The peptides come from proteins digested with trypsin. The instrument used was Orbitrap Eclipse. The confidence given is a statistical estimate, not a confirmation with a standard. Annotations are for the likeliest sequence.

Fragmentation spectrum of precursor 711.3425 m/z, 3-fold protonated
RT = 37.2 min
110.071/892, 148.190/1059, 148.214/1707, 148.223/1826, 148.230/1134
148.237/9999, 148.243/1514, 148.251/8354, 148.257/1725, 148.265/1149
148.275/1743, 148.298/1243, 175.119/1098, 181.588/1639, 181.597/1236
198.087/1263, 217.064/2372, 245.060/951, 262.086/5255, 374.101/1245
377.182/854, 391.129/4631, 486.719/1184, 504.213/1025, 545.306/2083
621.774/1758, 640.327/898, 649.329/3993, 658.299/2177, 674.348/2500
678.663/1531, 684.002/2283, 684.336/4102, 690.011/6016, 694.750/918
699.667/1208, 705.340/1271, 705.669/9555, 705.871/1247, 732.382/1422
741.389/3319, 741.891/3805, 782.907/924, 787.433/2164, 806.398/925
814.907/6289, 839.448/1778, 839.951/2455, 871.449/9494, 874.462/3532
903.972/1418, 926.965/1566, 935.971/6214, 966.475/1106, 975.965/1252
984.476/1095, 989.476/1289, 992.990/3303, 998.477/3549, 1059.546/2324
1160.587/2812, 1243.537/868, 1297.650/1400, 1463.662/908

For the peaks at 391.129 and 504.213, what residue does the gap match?
Measured gap 113.084 versus residue mass 113.084: a match to leucine or isoleucine (L/I).

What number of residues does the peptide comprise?
18 amino acid residues.

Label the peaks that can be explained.
175.119 = y1 +R, 545.306 = y4 +QIE, 674.348 = y5 +E, 787.433 = y6 +L, 874.462 = y7 +S, 1059.546 = y9 +GQ, 1160.587 = y10 +T, 1297.650 = y11 +H, 649.329 = y11(2+), 705.871 = y12(2+) +L, 741.389 = y13(2+) +A, 814.907 = y14(2+) +M(ox), 871.449 = y15(2+) +L, 935.971 = y16(2+) +E, 992.990 = y17(2+) +N, 262.086 = b2 +M(ox)N, 391.129 = b3 +E, 504.213 = b4 +L, 486.719 = b8(2+), 640.327 = y11-H2O(2+), 732.382 = y13-H2O(2+), 782.907 = y14-CH4SO(2+), 806.398 = y14-NH3(2+), 839.448 = y15-CH4SO(2+), 903.972 = y16-CH4SO(2+), 926.965 = y16-H2O(2+), 984.476 = y17-NH3(2+), 198.087 = b2-CH4SO, 245.060 = b2-NH3, 374.101 = b3-NH3, 690.011 = p-CH4SO(3+), 705.340 = p-H2O(3+), 705.669 = p-NH3(3+), 110.071 = imm. H, 741.891 = y13(2+) isotope, 839.951 = y15-CH4SO(2+) isotope

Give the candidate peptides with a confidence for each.
M(ox)NELM(ox)ALHTGQSLEQIER (99%)